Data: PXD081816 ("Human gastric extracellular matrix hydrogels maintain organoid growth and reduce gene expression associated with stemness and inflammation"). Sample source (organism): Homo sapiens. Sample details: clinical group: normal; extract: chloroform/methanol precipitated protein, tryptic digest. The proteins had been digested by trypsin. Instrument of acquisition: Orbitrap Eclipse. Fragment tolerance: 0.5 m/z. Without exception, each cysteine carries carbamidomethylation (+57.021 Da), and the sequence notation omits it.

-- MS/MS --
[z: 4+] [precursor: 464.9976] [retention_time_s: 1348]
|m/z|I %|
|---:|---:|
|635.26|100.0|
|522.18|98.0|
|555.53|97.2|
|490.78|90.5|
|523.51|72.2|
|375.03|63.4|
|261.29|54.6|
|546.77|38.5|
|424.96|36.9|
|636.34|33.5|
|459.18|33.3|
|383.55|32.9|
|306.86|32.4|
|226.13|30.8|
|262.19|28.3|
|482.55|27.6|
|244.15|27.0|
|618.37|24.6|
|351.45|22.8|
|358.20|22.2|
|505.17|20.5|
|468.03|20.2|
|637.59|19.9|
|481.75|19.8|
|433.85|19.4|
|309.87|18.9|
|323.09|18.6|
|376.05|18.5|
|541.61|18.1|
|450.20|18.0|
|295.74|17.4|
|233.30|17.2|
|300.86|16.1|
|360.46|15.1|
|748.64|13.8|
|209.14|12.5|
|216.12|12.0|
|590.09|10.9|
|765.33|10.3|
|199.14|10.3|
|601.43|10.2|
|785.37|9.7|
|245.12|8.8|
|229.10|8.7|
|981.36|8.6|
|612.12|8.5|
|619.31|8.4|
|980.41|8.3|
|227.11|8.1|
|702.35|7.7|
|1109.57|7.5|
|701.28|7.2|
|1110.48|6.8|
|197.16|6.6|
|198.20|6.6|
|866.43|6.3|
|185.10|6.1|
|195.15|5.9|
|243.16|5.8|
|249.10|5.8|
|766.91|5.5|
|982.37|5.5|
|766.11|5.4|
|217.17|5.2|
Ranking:
#1 KPVHGVM(ox)TNEIIFNNK: 0.99
Molecular formula: C82H133N23O24S | Theoretical neutral mass: 1855.9615 Da | Intensity explained: 58% | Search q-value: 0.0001 | From protein: Mucin-5AC (MUC5AC, P98088) | Residues: 4993-5008 | Organism: Homo sapiens | Stretches of unproven order: K1-P2, H4-V6, N15-K16
Fragment ions: y2 261.29, y3 375.03, y4 522.18, y5 635.26, y9²⁺ 546.77, y13²⁺ 766.91, b2 226.13, b6 618.37, b6²⁺ 309.87, b7 765.33, b7²⁺ 383.55, b8 866.43, b8²⁺ 433.85, b9 980.41, b9²⁺ 490.78, b10 1109.57, b10²⁺ 555.53, y2-H2O 243.16, y3-NH3 358.20, y4-NH3 505.17, b2-NH3 209.14, b9-H2O²⁺ 481.75, a2 198.20, y3 M+1 376.05, b6 M+1 619.31, y5 M+1 636.34